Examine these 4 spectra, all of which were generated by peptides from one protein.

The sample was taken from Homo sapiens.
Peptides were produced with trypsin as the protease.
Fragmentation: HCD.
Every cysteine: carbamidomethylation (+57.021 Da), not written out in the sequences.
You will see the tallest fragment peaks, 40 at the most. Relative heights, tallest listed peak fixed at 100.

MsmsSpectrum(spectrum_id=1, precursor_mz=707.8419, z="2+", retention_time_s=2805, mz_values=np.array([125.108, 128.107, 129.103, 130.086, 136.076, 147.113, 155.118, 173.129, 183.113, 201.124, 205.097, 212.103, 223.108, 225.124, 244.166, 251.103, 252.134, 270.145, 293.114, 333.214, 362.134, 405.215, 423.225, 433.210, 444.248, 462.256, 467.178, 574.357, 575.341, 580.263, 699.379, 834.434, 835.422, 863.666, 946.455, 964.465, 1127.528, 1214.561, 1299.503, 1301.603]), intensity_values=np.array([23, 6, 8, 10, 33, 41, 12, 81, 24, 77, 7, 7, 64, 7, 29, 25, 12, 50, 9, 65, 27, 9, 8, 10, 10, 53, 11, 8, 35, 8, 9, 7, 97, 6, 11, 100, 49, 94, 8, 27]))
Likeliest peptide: LSSYEEMLQ(+0.98)SVK
P(correct): 0.99
Marked peaks: 147.113 = y1 | 333.214 = y3 | 462.256 = y4 | 575.341 = y5 | 835.422 = y7 | 964.465 = y8 | 1127.528 = y9 | 1214.561 = y10 | 1301.603 = y11 | 201.124 = b2 | 580.263 = b5 | 129.103 = y1-H2O | 130.086 = y1-NH3 | 444.248 = y4-H2O | 946.455 = y8-H2O | 183.113 = b2-H2O | 270.145 = b3-H2O | 433.210 = b4-H2O | 173.129 = a2 | 223.108 = internal-SY-CO | 251.103 = internal-SY | 293.114 = internal-YE | 467.178 = internal-SSYE | 136.076 = imm Y

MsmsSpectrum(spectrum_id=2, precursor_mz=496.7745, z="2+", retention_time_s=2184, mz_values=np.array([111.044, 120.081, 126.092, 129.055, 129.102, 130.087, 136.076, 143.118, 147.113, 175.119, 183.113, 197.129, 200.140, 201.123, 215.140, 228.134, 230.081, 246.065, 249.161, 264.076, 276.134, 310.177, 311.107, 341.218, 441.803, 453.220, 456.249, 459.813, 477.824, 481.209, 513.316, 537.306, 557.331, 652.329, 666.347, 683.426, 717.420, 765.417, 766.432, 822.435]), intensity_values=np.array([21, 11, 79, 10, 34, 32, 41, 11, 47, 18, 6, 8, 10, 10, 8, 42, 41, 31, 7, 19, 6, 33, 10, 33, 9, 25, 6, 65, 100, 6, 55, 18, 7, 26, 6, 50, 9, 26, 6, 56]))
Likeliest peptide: (+42.01)-KGLDNLYK
P(correct): 0.99
Marked peaks: 147.113 = y1 | 310.177 = y2 | 537.306 = y4 | 652.329 = y5 | 765.417 = y6 | 822.435 = y7 | 228.134 = b2 | 341.218 = b3 | 456.249 = b4 | 129.102 = y1-H2O | 130.087 = y1-NH3 | 666.347 = b6-NH3 | 143.118 = a1 | 200.140 = a2 | 136.076 = imm Y

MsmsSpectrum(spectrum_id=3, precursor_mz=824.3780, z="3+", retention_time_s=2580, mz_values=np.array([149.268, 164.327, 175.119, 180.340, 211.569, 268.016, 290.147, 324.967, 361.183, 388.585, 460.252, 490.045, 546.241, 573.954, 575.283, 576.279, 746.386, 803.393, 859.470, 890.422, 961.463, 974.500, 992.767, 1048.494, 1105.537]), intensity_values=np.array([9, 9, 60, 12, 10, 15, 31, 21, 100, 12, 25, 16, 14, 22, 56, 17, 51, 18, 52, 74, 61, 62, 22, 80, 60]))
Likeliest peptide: RSQSSSLLDMGNM(+15.99)SASDLDVADR
P(correct): 0.90
Other contenders: RSQSSSLLDM(+15.99)GNMSASDLDVADR (confidence 0.10)
Marked peaks (best match): 175.119 = y1 | 290.147 = y2 | 361.183 = y3 | 460.252 = y4 | 575.283 = y5 | 803.393 = y7 | 890.422 = y8 | 961.463 = y9 | 1048.494 = y10 | 746.386 = b7 | 859.470 = b8 | 974.500 = b9 | 1105.537 = b10

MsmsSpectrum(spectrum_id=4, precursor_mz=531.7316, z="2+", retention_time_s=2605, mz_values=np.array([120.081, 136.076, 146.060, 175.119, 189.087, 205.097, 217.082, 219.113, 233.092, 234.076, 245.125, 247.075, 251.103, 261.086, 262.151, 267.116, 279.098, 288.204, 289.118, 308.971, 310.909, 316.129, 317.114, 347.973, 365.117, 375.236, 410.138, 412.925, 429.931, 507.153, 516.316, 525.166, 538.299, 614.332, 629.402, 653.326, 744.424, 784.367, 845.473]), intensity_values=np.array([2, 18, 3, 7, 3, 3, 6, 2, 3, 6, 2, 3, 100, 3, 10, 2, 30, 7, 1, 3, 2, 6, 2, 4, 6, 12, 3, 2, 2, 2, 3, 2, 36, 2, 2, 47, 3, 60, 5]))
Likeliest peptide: N(+0.98)YMDYLSR
P(correct): 0.99
Marked peaks: 175.119 = y1 | 262.151 = y2 | 375.236 = y3 | 538.299 = y4 | 653.326 = y5 | 784.367 = y6 | 279.098 = b2 | 410.138 = b3 | 525.166 = b4 | 245.125 = y2-NH3 | 261.086 = b2-H2O | 507.153 = b4-H2O | 251.103 = a2 | 247.075 = internal-MD | 136.076 = imm Y

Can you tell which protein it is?
Exocyst complex component 1 (EXOC1, Q9NV70).

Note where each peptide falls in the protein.
LSSYEEMLQSVK (235-246), NYMDYLSR (409-416), RSQSSSLLDMGNMSASDLDVADR (486-508), KGLDNLYK (823-830).

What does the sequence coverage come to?
Sequence coverage: 51/894 residues, 6%.